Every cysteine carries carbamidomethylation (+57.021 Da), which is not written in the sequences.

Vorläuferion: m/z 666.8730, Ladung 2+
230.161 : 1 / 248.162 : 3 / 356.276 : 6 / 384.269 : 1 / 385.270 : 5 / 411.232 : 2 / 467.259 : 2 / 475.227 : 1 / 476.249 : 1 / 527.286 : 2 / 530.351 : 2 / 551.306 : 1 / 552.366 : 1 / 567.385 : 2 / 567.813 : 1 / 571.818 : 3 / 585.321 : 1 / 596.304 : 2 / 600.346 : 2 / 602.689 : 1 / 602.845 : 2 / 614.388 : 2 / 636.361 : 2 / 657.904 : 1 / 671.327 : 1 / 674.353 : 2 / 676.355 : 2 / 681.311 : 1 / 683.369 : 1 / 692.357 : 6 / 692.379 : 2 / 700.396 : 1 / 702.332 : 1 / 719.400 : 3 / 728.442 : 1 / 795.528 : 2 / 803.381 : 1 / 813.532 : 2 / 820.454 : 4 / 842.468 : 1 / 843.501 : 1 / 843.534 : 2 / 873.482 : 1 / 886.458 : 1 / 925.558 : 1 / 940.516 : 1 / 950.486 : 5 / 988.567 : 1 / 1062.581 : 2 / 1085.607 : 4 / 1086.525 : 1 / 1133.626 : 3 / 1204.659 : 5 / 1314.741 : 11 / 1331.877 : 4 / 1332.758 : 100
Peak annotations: 248.16 y2 | 692.36 y6 | 820.45 y7 | 1062.58 y9 | 1133.63 y10 | 1204.66 y11 | 384.27 b4 | 728.44 b7 | 1085.61 b10 | 674.35 y6-H2O | 585.32 b11-NH3^2+ | 1332.76 precursor
Best hit: KAALEKSLEDTK
P(correct): 90%
PTMs: none | Calculated monoisotopic mass: 1331.7296 Da | Precursor mass error: +1.4 ppm | From protein: Keratin, type I cytoskeletal 9 (KRT9, P35527) | Species: Homo sapiens | Observed mass: 1331.731 Da

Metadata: Source species: Arabidopsis thaliana. The sample was digested using trypsin. The fragmentation method was CID, and the measurements were made on timsTOF Pro.